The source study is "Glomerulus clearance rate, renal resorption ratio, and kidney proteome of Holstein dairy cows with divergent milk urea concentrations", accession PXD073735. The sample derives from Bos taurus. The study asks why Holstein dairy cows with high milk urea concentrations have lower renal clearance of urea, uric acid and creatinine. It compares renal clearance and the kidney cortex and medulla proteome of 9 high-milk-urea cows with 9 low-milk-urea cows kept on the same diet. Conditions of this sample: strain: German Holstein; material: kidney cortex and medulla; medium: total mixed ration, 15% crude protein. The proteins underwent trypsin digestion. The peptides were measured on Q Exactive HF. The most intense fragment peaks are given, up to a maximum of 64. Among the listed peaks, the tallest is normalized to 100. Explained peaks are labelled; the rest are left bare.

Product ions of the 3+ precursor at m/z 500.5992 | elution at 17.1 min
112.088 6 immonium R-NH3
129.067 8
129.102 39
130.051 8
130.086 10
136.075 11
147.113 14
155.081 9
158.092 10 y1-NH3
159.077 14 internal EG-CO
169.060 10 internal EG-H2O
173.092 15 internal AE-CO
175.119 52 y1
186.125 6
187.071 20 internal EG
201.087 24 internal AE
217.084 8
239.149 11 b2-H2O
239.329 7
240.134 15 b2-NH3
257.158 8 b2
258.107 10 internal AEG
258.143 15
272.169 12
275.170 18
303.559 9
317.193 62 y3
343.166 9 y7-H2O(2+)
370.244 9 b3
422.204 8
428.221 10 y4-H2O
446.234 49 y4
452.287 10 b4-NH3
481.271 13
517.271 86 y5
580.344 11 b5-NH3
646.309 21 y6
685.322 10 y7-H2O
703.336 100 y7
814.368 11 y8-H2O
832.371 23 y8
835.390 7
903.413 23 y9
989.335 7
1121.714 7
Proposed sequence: QKIVQAEGEAEAAR
Probability correct: 99%
Alternative assignments: none close
Modified residues: none
Calculated monoisotopic mass: 1498.7740 Da
Matched intensity: 75%
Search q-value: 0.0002
Taxon: Bos taurus
Stretches of unproven order: Q1-K2, V4-Q5